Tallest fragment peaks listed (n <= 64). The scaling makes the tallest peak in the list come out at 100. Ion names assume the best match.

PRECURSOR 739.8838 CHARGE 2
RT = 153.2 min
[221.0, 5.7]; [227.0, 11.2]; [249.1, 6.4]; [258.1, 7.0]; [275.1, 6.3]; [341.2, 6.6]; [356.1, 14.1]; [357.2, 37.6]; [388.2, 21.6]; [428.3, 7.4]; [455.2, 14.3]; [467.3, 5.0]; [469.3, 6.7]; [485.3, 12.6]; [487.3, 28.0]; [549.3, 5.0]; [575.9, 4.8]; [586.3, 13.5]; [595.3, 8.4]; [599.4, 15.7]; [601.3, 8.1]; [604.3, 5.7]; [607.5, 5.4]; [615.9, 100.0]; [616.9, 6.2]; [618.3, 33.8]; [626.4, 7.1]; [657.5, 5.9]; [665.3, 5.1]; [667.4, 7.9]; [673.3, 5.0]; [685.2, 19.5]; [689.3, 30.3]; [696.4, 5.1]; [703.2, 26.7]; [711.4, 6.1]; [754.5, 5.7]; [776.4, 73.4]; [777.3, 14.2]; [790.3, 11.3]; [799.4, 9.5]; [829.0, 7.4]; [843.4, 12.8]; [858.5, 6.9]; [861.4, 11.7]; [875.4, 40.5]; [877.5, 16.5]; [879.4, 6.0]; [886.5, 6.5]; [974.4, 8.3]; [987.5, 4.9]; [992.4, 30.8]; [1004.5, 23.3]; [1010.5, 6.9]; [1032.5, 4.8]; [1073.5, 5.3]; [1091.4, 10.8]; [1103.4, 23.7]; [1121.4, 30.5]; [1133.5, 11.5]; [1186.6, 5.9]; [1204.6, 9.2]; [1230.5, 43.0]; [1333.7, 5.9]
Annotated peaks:
m/z 275.1: y2 +QK
m/z 388.2: y3 +L
m/z 487.3: y4 +V
m/z 618.3: y5 +M
m/z 689.3: y6 +A
m/z 776.4: y7 +S
m/z 875.4: y8 +V
m/z 1004.5: y9 +E
m/z 1133.5: y10 +E
m/z 1230.5: y11 +P
m/z 615.9: y11 2+
m/z 249.1: b2 +FT
m/z 604.3: b5 +PEE
m/z 703.2: b6 +V
m/z 790.3: b7 +S
m/z 861.4: b8 +A
m/z 992.4: b9 +M
m/z 1091.4: b10 +V
m/z 1204.6: b11 +L
m/z 258.1: y2-NH3
m/z 469.3: y4-H2O
m/z 601.3: y5-NH3
m/z 858.5: y8-NH3
m/z 987.5: y9-NH3
m/z 586.3: b5-H2O
m/z 843.4: b8-H2O
m/z 974.4: b9-H2O
m/z 1073.5: b10-H2O
m/z 1186.6: b11-H2O
m/z 221.0: a2
m/z 777.3: y7 M+1
Candidate sequences:
1. FTPEEVSAMVLQK (almost certain)
Monoisotopic mass: 1477.7487 Da; Mass error: +3.0 ppm; Backbone bonds with an ion: 10 of 12; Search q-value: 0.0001; Measured neutral mass: 1477.753 Da

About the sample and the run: Organism: Leishmania donovani. Conditions of this sample: strain: HU3; material: promastigote cells; time: mid-logarithmic growth phase; medium: RPMI with 10% fetal bovine serum and hemin. Digestion was done with trypsin. Source instrument: LTQ Orbitrap Velos. Fragments were measured at unit resolution, so match them within 0.5 m/z.